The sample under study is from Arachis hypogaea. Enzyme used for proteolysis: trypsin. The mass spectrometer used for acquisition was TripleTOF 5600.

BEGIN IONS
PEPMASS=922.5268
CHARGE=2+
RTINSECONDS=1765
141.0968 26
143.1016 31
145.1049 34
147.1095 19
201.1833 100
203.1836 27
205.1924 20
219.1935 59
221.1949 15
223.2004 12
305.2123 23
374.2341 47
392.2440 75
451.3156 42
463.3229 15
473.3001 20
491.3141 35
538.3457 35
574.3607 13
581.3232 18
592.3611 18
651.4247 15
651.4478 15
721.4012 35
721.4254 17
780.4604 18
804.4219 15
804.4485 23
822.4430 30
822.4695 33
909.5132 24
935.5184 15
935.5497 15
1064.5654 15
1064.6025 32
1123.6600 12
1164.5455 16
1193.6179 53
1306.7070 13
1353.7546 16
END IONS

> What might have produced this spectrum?
(itraq8)-SVTETIEELSK(itraq8)
P(correct): 99%

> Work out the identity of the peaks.
m/z 392.2440: b1+
m/z 1193.6179: b8+
m/z 451.3156: y1+
m/z 491.3141: b2+
m/z 721.4012: b4+
m/z 538.3457: y2+
m/z 822.4430: b5+
m/z 909.5132: y5+
m/z 305.2123: intact tag
m/z 804.4485: b5-H2O+
m/z 473.3001: b2-H2O+
m/z 592.3611: b3+
m/z 1353.7546: y9+
m/z 935.5497: b6+
m/z 463.3229: a2+
m/z 1064.5654: b7+
m/z 651.4247: y3+
m/z 574.3607: b3-H2O+
m/z 1306.7070: b9+
m/z 1123.6600: y7+

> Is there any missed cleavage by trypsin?
None were missed.